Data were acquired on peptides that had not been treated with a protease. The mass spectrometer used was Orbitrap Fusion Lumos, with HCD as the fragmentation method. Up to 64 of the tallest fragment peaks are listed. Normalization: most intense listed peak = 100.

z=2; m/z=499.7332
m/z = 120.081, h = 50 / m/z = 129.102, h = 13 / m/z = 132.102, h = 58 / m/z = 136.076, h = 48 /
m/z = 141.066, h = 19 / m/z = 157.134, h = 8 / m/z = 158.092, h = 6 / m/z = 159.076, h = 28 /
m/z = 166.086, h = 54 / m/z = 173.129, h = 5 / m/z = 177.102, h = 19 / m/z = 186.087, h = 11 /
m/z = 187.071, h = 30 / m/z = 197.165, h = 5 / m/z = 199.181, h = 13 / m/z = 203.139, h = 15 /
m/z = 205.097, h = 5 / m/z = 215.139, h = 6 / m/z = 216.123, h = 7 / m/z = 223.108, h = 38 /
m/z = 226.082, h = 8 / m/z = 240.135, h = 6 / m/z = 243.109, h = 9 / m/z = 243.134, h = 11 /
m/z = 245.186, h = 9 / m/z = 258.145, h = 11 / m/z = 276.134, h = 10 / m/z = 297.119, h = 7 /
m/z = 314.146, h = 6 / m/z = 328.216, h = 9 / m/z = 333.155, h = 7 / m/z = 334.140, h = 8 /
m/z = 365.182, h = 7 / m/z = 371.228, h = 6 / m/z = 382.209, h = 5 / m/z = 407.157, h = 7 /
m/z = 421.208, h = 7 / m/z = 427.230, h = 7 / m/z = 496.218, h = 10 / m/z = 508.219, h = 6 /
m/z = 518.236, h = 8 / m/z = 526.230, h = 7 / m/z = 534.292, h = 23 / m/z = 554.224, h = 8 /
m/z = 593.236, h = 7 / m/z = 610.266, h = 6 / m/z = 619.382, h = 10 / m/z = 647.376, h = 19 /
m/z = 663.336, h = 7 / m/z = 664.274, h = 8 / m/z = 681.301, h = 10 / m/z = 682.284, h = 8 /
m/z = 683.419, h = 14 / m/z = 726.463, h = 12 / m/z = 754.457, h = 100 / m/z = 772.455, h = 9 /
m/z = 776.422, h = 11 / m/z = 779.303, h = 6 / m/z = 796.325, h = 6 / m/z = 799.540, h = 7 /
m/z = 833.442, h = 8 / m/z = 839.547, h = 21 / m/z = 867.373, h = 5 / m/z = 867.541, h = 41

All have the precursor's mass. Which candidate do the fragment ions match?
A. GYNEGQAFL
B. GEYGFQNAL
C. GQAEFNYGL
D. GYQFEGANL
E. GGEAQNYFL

Final answer: B, GEYGFQNAL.

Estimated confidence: 0.99
Peak identities:
Imm-F 120.081
y1 132.102
Imm-Y 136.076
a2 159.076
b2 187.071
y2 203.139
int. QNA 314.146
int. GFQ 333.155
b4 407.157
y4-H2O 427.230
int. YGFQ 496.218
a5 526.230
b5 554.224
b6-H2O 664.274
b6 682.284
b7-NH3 779.303
b7 796.325